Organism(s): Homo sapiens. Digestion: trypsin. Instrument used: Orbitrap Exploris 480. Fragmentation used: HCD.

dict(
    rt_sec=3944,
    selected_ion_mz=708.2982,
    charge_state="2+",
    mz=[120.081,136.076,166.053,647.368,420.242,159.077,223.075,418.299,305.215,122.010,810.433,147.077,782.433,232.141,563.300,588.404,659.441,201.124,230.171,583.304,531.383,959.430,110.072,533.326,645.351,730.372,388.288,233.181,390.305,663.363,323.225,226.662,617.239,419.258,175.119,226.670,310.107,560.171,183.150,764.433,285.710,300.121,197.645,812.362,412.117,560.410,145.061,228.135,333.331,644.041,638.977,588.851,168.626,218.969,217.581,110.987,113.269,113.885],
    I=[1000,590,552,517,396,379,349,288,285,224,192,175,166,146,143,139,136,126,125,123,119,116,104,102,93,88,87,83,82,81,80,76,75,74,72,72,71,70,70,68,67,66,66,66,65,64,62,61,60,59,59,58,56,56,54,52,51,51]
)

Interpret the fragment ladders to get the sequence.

For precursor m/z 708.2982 and charge 2+: neutral mass 1414.582 Da.

With water plus a proton (19.018) as the starting point, the y ladder from the C-terminus reads:
y1 166.053: +147.035 = M(+15.99)
y2 223.075: +57.022 = G
y3 310.107: +87.032 = S
Mass difference, last y ion to MH+: 1105.48 = residues left unassigned

From a start of one proton (1.007), the b ions read from the N-terminal end:
b1 420.242: +419.235 = D with the terminal +304.21
b2 533.326: +113.084 = L/I
b3 647.368: +114.042 = N
b4 810.433: +163.065 = Y
b5 959.430: +148.997 = C(+45.99)

Given the precursor mass, the b ion at 959.430 and the y ion at 310.107 break bonds that are 147.06 apart: F

Match = (+304.21)-DLNYC(+45.99)FSGM(+15.99), mass (calc.) = 1414.589 Da. The ladders do not distinguish L from I.

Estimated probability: 99%
Peaks accounted for: 166.053 is y1 | 223.075 is y2 | 310.107 is y3 | 420.242 is b1 | 533.326 is b2 | 647.368 is b3 | 810.433 is b4 | 959.430 is b5 | 159.077 is y2-CH4SO | 782.433 is a4 | 145.061 is int SG | 228.135 is int LN | 120.081 is imm. F | 136.076 is imm. Y | 305.215 is intact tag